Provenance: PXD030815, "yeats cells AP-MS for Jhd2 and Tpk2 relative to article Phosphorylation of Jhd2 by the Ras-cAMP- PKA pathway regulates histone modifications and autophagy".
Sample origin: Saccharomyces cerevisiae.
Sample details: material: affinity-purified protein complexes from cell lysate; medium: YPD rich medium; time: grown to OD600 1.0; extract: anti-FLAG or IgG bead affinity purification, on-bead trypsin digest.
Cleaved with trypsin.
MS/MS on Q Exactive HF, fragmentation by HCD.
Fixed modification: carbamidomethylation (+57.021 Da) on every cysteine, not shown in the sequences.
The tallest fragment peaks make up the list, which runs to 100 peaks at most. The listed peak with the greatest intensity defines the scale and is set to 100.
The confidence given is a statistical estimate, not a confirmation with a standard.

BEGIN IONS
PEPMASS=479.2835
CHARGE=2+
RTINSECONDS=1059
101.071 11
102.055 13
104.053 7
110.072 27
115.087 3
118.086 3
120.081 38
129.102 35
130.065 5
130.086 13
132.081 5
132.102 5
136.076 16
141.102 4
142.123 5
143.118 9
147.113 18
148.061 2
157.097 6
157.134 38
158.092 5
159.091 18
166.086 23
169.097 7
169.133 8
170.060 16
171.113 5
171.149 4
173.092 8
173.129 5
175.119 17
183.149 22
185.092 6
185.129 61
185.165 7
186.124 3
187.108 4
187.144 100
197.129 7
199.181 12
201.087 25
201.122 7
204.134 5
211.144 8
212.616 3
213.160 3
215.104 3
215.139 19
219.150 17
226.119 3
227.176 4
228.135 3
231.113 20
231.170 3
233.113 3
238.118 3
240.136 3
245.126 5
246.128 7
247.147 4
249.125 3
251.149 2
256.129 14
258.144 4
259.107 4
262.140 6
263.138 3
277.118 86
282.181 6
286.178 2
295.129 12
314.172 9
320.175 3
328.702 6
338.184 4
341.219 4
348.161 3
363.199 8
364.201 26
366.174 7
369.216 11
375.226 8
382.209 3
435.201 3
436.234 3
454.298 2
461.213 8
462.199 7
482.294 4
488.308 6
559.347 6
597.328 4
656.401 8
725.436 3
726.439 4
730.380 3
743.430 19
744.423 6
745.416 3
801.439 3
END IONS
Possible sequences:
* TISPALLDK (0.98)
Modifications: none; Chemical formula: C43H76N10O14; Calculated mass: 956.5542 Da; Mass error: -1.9 ppm; Share of listed intensity explained: 26%; Backbone bonds with an ion: 7 of 8; Protein's organism: Saccharomyces cerevisiae; Precursor neutral mass: 956.552 Da
Annotation: 129.10 (y1-H2O) | 130.09 (y1-NH3) | 147.11 (y1) | 187.14 (a2) | 197.13 (b2-H2O) | 215.14 (b2) | 238.12 (int(SPA-H2O)) | 256.13 (int(SPA)) | 262.14 (y2) | 282.18 (int(PAL)) | 328.70 (y6^2) | 369.22 (int(ISPA)) | 375.23 (y3) | 488.31 (y4) | 559.35 (y5) | 656.40 (y6) | 743.43 (y7)